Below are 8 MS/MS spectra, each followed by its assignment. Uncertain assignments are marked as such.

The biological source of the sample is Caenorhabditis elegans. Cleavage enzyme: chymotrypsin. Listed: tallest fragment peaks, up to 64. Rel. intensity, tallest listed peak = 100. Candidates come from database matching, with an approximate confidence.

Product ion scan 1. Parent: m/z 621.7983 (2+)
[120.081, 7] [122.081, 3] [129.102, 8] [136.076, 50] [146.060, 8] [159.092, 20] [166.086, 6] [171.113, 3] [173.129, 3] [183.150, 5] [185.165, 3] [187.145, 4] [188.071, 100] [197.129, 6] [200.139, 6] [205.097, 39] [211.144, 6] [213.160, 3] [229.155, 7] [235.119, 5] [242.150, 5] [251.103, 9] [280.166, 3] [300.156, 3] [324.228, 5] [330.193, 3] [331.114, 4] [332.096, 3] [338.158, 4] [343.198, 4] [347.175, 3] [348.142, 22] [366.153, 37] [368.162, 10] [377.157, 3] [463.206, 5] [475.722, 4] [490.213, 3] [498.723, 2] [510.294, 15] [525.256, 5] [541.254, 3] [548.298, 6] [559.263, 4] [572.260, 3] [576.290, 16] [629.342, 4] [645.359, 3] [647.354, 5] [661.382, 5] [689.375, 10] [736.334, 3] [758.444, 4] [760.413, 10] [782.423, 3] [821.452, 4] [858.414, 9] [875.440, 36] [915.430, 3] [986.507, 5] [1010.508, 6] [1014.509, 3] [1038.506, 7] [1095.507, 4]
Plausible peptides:
1) NNHPILADYW: confident
Monoisotopic mass: 1241.5829 Da
Precursor mass error: -0.7 ppm
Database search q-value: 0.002
Source protein: FErroChelatase-Like (fecl-1, G5EBW5)
Peak identities:
[120.081, 7](unassigned) [122.081, 3](unassigned) [129.102, 8](unassigned) [136.076, 50](Y immonium) [146.060, 8](unassigned) [159.092, 20](W immonium) [166.086, 6](unassigned) [171.113, 3](unassigned) [173.129, 3](unassigned) [183.150, 5](PI-28 internal) [185.165, 3](unassigned) [187.145, 4](unassigned) [188.071, 100](unassigned) [197.129, 6](unassigned) [200.139, 6](unassigned) [205.097, 39](y1) [211.144, 6](PI internal) [213.160, 3](unassigned) [229.155, 7](unassigned) [235.119, 5](HP internal) [242.150, 5](unassigned) [251.103, 9](unassigned) [280.166, 3](unassigned) [300.156, 3](LAD internal) [324.228, 5](PIL internal) [330.193, 3](unassigned) [331.114, 4](unassigned) [332.096, 3](unassigned) [338.158, 4](a3) [343.198, 4](unassigned) [347.175, 3](unassigned) [348.142, 22](b3-18) [366.153, 37](b3) [368.162, 10](y2) [377.157, 3](unassigned) [463.206, 5](b4) [475.722, 4](unassigned) [490.213, 3](unassigned) [498.723, 2](unassigned) [510.294, 15](PILAD internal) [525.256, 5](unassigned) [541.254, 3](unassigned) [548.298, 6](a5) [559.263, 4](b5-17) [572.260, 3](unassigned) [576.290, 16](b5) [629.342, 4](unassigned) [645.359, 3](unassigned) [647.354, 5](unassigned) [661.382, 5](a6) [689.375, 10](b6) [736.334, 3](unassigned) [758.444, 4](unassigned) [760.413, 10](b7) [782.423, 3](unassigned) [821.452, 4](unassigned) [858.414, 9](b8-17) [875.440, 36](b8) [915.430, 3](unassigned) [986.507, 5](unassigned) [1010.508, 6](a9) [1014.509, 3](y8) [1038.506, 7](b9) [1095.507, 4](unassigned)

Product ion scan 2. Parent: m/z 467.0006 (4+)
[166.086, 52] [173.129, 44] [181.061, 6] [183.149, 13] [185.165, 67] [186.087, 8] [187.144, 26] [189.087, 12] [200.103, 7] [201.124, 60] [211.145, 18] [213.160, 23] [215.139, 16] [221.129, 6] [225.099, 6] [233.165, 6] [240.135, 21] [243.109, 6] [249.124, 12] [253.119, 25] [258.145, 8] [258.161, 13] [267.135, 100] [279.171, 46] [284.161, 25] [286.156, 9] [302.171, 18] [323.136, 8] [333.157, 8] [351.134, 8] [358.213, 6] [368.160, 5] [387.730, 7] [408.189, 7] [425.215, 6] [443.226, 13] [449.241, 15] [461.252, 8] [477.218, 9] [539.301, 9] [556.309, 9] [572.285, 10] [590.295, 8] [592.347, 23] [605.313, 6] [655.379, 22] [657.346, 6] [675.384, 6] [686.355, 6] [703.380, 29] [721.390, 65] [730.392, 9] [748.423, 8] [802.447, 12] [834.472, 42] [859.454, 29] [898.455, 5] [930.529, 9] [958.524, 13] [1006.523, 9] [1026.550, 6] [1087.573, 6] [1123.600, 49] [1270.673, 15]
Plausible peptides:
1) AAQNPLFPKDRPHQVF: probable
Monoisotopic mass: 1863.9744 Da
Precursor mass error: -0.6 ppm
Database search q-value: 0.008
Peak identities:
[166.086, 52](y1) [173.129, 44](unassigned) [181.061, 6](unassigned) [183.149, 13](unassigned) [185.165, 67](unassigned) [186.087, 8](unassigned) [187.144, 26](unassigned) [189.087, 12](unassigned) [200.103, 7](unassigned) [201.124, 60](unassigned) [211.145, 18](unassigned) [213.160, 23](unassigned) [215.139, 16](unassigned) [221.129, 6](unassigned) [225.099, 6](unassigned) [233.165, 6](unassigned) [240.135, 21](unassigned) [243.109, 6](unassigned) [249.124, 12](unassigned) [253.119, 25](unassigned) [258.145, 8](unassigned) [258.161, 13](unassigned) [267.135, 100](unassigned) [279.171, 46](unassigned) [284.161, 25](unassigned) [286.156, 9](unassigned) [302.171, 18](unassigned) [323.136, 8](unassigned) [333.157, 8](unassigned) [351.134, 8](unassigned) [358.213, 6](unassigned) [368.160, 5](b4-17) [387.730, 7](unassigned) [408.189, 7](unassigned) [425.215, 6](unassigned) [443.226, 13](unassigned) [449.241, 15](y15^4) [461.252, 8](unassigned) [477.218, 9](unassigned) [539.301, 9](unassigned) [556.309, 9](unassigned) [572.285, 10](unassigned) [590.295, 8](unassigned) [592.347, 23](unassigned) [605.313, 6](unassigned) [655.379, 22](unassigned) [657.346, 6](unassigned) [675.384, 6](unassigned) [686.355, 6](unassigned) [703.380, 29](unassigned) [721.390, 65](unassigned) [730.392, 9](unassigned) [748.423, 8](unassigned) [802.447, 12](unassigned) [834.472, 42](unassigned) [859.454, 29](unassigned) [898.455, 5](y7) [930.529, 9](unassigned) [958.524, 13](unassigned) [1006.523, 9](unassigned) [1026.550, 6](y8) [1087.573, 6](unassigned) [1123.600, 49](y9) [1270.673, 15](y10)

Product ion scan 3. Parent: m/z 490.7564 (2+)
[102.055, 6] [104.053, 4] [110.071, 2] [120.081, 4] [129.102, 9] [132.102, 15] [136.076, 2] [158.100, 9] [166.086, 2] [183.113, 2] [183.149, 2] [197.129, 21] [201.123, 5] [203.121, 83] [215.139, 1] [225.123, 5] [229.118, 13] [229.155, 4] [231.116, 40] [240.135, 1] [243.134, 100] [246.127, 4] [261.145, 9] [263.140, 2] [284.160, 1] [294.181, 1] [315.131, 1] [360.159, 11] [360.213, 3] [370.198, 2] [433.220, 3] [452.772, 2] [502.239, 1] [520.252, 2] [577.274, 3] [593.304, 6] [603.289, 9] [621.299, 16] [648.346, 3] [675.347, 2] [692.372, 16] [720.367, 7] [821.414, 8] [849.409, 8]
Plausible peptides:
1) RFESTVEL: probable
Monoisotopic mass: 979.4975 Da
Precursor mass error: +0.8 ppm
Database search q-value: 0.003
Peak identities:
[102.055, 6](E immonium) [104.053, 4](unassigned) [110.071, 2](unassigned) [120.081, 4](F immonium) [129.102, 9](unassigned) [132.102, 15](y1) [136.076, 2](unassigned) [158.100, 9](unassigned) [166.086, 2](unassigned) [183.113, 2](unassigned) [183.149, 2](unassigned) [197.129, 21](unassigned) [201.123, 5](unassigned) [203.121, 83](unassigned) [215.139, 1](unassigned) [225.123, 5](unassigned) [229.118, 13](unassigned) [229.155, 4](unassigned) [231.116, 40](unassigned) [240.135, 1](unassigned) [243.134, 100](y2-18) [246.127, 4](unassigned) [261.145, 9](y2) [263.140, 2](unassigned) [284.160, 1](unassigned) [294.181, 1](unassigned) [315.131, 1](unassigned) [360.159, 11](unassigned) [360.213, 3](y3) [370.198, 2](unassigned) [433.220, 3](b3) [452.772, 2](unassigned) [502.239, 1](b4-18) [520.252, 2](b4) [577.274, 3](unassigned) [593.304, 6](a5) [603.289, 9](b5-18) [621.299, 16](b5) [648.346, 3](unassigned) [675.347, 2](unassigned) [692.372, 16](a6) [720.367, 7](b6) [821.414, 8](a7) [849.409, 8](b7)

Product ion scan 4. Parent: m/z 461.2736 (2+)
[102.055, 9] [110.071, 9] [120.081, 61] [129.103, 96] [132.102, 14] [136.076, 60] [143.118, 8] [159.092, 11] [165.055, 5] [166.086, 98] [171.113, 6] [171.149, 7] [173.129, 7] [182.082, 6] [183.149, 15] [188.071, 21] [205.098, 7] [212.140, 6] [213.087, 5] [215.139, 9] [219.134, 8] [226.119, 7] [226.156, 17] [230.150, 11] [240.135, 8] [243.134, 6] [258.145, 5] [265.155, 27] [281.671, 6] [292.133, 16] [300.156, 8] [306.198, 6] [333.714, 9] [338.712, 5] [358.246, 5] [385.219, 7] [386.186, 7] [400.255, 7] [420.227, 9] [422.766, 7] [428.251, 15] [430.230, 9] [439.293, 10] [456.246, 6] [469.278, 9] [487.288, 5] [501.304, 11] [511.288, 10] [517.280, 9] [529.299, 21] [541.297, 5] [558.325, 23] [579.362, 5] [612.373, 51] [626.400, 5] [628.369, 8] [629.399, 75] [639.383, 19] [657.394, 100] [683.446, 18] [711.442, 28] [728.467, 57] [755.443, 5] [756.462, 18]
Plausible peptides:
1) KTKEAVVF: probable
Monoisotopic mass: 920.5331 Da
Precursor mass error: -0.5 ppm
Peak identities:
[102.055, 9](E immonium) [110.071, 9](unassigned) [120.081, 61](F immonium) [129.103, 96](unassigned) [132.102, 14](unassigned) [136.076, 60](unassigned) [143.118, 8](unassigned) [159.092, 11](unassigned) [165.055, 5](unassigned) [166.086, 98](y1) [171.113, 6](unassigned) [171.149, 7](unassigned) [173.129, 7](unassigned) [182.082, 6](unassigned) [183.149, 15](unassigned) [188.071, 21](unassigned) [205.098, 7](unassigned) [212.140, 6](b2-18) [213.087, 5](unassigned) [215.139, 9](unassigned) [219.134, 8](unassigned) [226.119, 7](unassigned) [226.156, 17](unassigned) [230.150, 11](b2) [240.135, 8](unassigned) [243.134, 6](unassigned) [258.145, 5](unassigned) [265.155, 27](y2) [281.671, 6](unassigned) [292.133, 16](unassigned) [300.156, 8](EAV internal) [306.198, 6](unassigned) [333.714, 9](unassigned) [338.712, 5](unassigned) [358.246, 5](b3) [385.219, 7](unassigned) [386.186, 7](unassigned) [400.255, 7](unassigned) [420.227, 9](unassigned) [422.766, 7](unassigned) [428.251, 15](KEAV internal) [430.230, 9](TKEA internal) [439.293, 10](unassigned) [456.246, 6](unassigned) [469.278, 9](b4-18) [487.288, 5](b4) [501.304, 11](unassigned) [511.288, 10](unassigned) [517.280, 9](unassigned) [529.299, 21](unassigned) [541.297, 5](b5-17) [558.325, 23](b5) [579.362, 5](unassigned) [612.373, 51](unassigned) [626.400, 5](unassigned) [628.369, 8](unassigned) [629.399, 75](a6) [639.383, 19](b6-18) [657.394, 100](b6) [683.446, 18](unassigned) [711.442, 28](unassigned) [728.467, 57](a7) [755.443, 5](unassigned) [756.462, 18](b7)

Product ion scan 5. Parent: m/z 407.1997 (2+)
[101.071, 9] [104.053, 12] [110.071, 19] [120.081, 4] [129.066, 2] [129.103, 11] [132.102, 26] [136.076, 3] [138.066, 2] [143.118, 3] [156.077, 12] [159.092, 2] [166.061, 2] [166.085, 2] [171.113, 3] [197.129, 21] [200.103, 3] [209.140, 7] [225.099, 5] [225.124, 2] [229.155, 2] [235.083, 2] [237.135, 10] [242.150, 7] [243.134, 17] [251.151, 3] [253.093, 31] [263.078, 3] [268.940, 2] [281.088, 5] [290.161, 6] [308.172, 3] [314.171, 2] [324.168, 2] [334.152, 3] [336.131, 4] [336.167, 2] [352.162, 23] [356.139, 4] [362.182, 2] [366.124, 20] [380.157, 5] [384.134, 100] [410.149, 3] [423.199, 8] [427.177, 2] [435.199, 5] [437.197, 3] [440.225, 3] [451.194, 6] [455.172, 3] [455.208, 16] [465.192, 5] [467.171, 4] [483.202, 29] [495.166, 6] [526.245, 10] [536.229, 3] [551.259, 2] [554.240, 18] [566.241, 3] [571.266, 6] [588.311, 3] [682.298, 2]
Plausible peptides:
1) MDHVAQL: likely
Peak identities:
[101.071, 9](Q immonium) [104.053, 12](M immonium) [110.071, 19](H immonium) [120.081, 4](unassigned) [129.066, 2](unassigned) [129.103, 11](unassigned) [132.102, 26](y1) [136.076, 3](unassigned) [138.066, 2](unassigned) [143.118, 3](VA-28 internal) [156.077, 12](unassigned) [159.092, 2](unassigned) [166.061, 2](unassigned) [166.085, 2](unassigned) [171.113, 3](VA internal) [197.129, 21](unassigned) [200.103, 3](AQ internal) [209.140, 7](HV-28 internal) [225.099, 5](DH-28 internal) [225.124, 2](unassigned) [229.155, 2](unassigned) [235.083, 2](unassigned) [237.135, 10](HV internal) [242.150, 7](y2-18) [243.134, 17](y2-17) [251.151, 3](unassigned) [253.093, 31](DH internal) [263.078, 3](unassigned) [268.940, 2](unassigned) [281.088, 5](unassigned) [290.161, 6](unassigned) [308.172, 3](HVA internal) [314.171, 2](y3-17) [324.168, 2](unassigned) [334.152, 3](unassigned) [336.131, 4](unassigned) [336.167, 2](unassigned) [352.162, 23](DHV internal) [356.139, 4](a3) [362.182, 2](unassigned) [366.124, 20](b3-18) [380.157, 5](unassigned) [384.134, 100](b3) [410.149, 3](unassigned) [423.199, 8](DHVA internal) [427.177, 2](unassigned) [435.199, 5](unassigned) [437.197, 3](unassigned) [440.225, 3](unassigned) [451.194, 6](unassigned) [455.172, 3](unassigned) [455.208, 16](a4) [465.192, 5](b4-18) [467.171, 4](unassigned) [483.202, 29](b4) [495.166, 6](unassigned) [526.245, 10](a5) [536.229, 3](b5-18) [551.259, 2](unassigned) [554.240, 18](b5) [566.241, 3](unassigned) [571.266, 6](unassigned) [588.311, 3](unassigned) [682.298, 2](b6)

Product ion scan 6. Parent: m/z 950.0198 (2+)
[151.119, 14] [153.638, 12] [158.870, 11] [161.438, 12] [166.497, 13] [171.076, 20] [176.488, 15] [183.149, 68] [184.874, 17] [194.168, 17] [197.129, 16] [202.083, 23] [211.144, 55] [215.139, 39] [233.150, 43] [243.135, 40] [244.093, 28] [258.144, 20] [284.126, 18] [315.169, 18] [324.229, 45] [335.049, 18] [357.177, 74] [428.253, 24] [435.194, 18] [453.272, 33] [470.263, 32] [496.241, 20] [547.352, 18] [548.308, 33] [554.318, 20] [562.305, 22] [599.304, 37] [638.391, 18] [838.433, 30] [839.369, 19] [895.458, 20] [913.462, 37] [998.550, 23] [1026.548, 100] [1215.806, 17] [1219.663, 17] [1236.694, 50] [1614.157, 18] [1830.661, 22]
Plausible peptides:
1) LDQLEKEGIPIIETSTL: confident
Monoisotopic mass: 1898.0248 Da
Precursor mass error: +0.1 ppm
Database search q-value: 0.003
Source protein: Nucleolar GTP-binding protein 1 (nog-1, O44411)
Peak identities:
[151.119, 14](unassigned) [153.638, 12](unassigned) [158.870, 11](unassigned) [161.438, 12](unassigned) [166.497, 13](unassigned) [171.076, 20](unassigned) [176.488, 15](unassigned) [183.149, 68](unassigned) [184.874, 17](unassigned) [194.168, 17](unassigned) [197.129, 16](unassigned) [202.083, 23](unassigned) [211.144, 55](unassigned) [215.139, 39](y2-18) [233.150, 43](y2) [243.135, 40](unassigned) [244.093, 28](unassigned) [258.144, 20](unassigned) [284.126, 18](unassigned) [315.169, 18](KEG internal) [324.229, 45](IPI internal) [335.049, 18](unassigned) [357.177, 74](b3) [428.253, 24](KEGI internal) [435.194, 18](unassigned) [453.272, 33](PIIE internal) [470.263, 32](b4) [496.241, 20](unassigned) [547.352, 18](unassigned) [548.308, 33](unassigned) [554.318, 20](PIIET internal) [562.305, 22](b10^2) [599.304, 37](b5) [638.391, 18](unassigned) [838.433, 30](b7-18) [839.369, 19](unassigned) [895.458, 20](b8-18) [913.462, 37](b8) [998.550, 23](a9) [1026.548, 100](b9) [1215.806, 17](unassigned) [1219.663, 17](b11-17) [1236.694, 50](b11) [1614.157, 18](unassigned) [1830.661, 22](unassigned)

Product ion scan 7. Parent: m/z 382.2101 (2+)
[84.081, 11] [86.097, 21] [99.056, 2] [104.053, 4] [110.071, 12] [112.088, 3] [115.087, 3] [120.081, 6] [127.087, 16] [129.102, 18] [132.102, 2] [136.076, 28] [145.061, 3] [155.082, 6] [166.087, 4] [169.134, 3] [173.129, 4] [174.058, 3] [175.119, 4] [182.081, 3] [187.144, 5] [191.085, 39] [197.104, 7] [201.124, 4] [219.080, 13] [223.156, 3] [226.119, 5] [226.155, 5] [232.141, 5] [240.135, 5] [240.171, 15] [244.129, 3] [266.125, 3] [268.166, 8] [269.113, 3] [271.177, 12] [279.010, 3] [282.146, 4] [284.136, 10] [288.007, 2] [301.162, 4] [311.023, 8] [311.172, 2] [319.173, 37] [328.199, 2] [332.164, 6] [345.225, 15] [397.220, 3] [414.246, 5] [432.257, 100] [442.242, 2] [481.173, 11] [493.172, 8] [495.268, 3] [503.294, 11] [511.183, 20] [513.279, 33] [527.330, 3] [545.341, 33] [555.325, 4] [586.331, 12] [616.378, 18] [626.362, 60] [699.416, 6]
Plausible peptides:
1) M(ox)AISGRL: probable
Monoisotopic mass: 762.4058 Da
Precursor mass error: -0.2 ppm
Peak identities:
[84.081, 11](unassigned) [86.097, 21](L/I immonium) [99.056, 2](unassigned) [104.053, 4](M immonium) [110.071, 12](unassigned) [112.088, 3](R-17 immonium) [115.087, 3](unassigned) [120.081, 6](unassigned) [127.087, 16](unassigned) [129.102, 18](unassigned) [132.102, 2](y1) [136.076, 28](unassigned) [145.061, 3](unassigned) [155.082, 6](b2-64) [166.087, 4](unassigned) [169.134, 3](unassigned) [173.129, 4](unassigned) [174.058, 3](unassigned) [175.119, 4](unassigned) [182.081, 3](unassigned) [187.144, 5](unassigned) [191.085, 39](a2) [197.104, 7](unassigned) [201.124, 4](unassigned) [219.080, 13](b2) [223.156, 3](unassigned) [226.119, 5](unassigned) [226.155, 5](unassigned) [232.141, 5](unassigned) [240.135, 5](unassigned) [240.171, 15](unassigned) [244.129, 3](unassigned) [266.125, 3](unassigned) [268.166, 8](b3-64) [269.113, 3](unassigned) [271.177, 12](y2-17) [279.010, 3](unassigned) [282.146, 4](unassigned) [284.136, 10](unassigned) [288.007, 2](unassigned) [301.162, 4](SGR internal) [311.023, 8](unassigned) [311.172, 2](unassigned) [319.173, 37](unassigned) [328.199, 2](y3-17) [332.164, 6](b3) [345.225, 15](y3) [397.220, 3](unassigned) [414.246, 5](y4-18) [432.257, 100](y4) [442.242, 2](unassigned) [481.173, 11](unassigned) [493.172, 8](unassigned) [495.268, 3](unassigned) [503.294, 11](unassigned) [511.183, 20](unassigned) [513.279, 33](unassigned) [527.330, 3](y5-18) [545.341, 33](y5) [555.325, 4](unassigned) [586.331, 12](unassigned) [616.378, 18](y6) [626.362, 60](unassigned) [699.416, 6](unassigned)

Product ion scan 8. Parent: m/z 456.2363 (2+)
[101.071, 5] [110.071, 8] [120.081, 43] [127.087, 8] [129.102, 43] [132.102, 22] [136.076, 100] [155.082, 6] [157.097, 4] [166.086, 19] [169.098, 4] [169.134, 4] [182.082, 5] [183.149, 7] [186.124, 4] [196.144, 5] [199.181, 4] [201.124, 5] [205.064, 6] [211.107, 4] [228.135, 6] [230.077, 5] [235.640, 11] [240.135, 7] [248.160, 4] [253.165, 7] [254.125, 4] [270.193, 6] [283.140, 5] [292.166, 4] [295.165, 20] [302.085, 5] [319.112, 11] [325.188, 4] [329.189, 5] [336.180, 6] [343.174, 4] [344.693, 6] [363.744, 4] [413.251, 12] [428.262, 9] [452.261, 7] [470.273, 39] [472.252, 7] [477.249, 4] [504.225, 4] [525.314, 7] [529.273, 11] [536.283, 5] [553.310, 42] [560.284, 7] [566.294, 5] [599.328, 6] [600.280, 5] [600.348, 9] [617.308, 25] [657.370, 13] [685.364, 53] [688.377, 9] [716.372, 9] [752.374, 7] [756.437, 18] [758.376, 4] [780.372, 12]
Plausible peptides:
1) KGNLGM(ox)YL: probable
Monoisotopic mass: 910.4582 Da
Precursor mass error: -0.2 ppm
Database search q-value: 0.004
Source protein: 3-hydroxyisobutyryl-CoA hydrolase, mitochondrial (hach-1, Q19278)
Peak identities:
[101.071, 5](unassigned) [110.071, 8](unassigned) [120.081, 43](unassigned) [127.087, 8](unassigned) [129.102, 43](unassigned) [132.102, 22](y1) [136.076, 100](Y immonium) [155.082, 6](unassigned) [157.097, 4](unassigned) [166.086, 19](unassigned) [169.098, 4](b2-17) [169.134, 4](unassigned) [182.082, 5](unassigned) [183.149, 7](unassigned) [186.124, 4](b2) [196.144, 5](unassigned) [199.181, 4](unassigned) [201.124, 5](unassigned) [205.064, 6](unassigned) [211.107, 4](unassigned) [228.135, 6](unassigned) [230.077, 5](unassigned) [235.640, 11](b5^2) [240.135, 7](unassigned) [248.160, 4](unassigned) [253.165, 7](unassigned) [254.125, 4](unassigned) [270.193, 6](unassigned) [283.140, 5](b3-17) [292.166, 4](unassigned) [295.165, 20](y2) [302.085, 5](unassigned) [319.112, 11](unassigned) [325.188, 4](unassigned) [329.189, 5](unassigned) [336.180, 6](unassigned) [343.174, 4](unassigned) [344.693, 6](unassigned) [363.744, 4](unassigned) [413.251, 12](b4) [428.262, 9](unassigned) [452.261, 7](b5-18) [470.273, 39](b5) [472.252, 7](unassigned) [477.249, 4](unassigned) [504.225, 4](unassigned) [525.314, 7](unassigned) [529.273, 11](unassigned) [536.283, 5](unassigned) [553.310, 42](b6-64) [560.284, 7](unassigned) [566.294, 5](unassigned) [599.328, 6](unassigned) [600.280, 5](b6-17) [600.348, 9](unassigned) [617.308, 25](b6) [657.370, 13](unassigned) [685.364, 53](unassigned) [688.377, 9](unassigned) [716.372, 9](b7-64) [752.374, 7](a7) [756.437, 18](unassigned) [758.376, 4](unassigned) [780.372, 12](b7)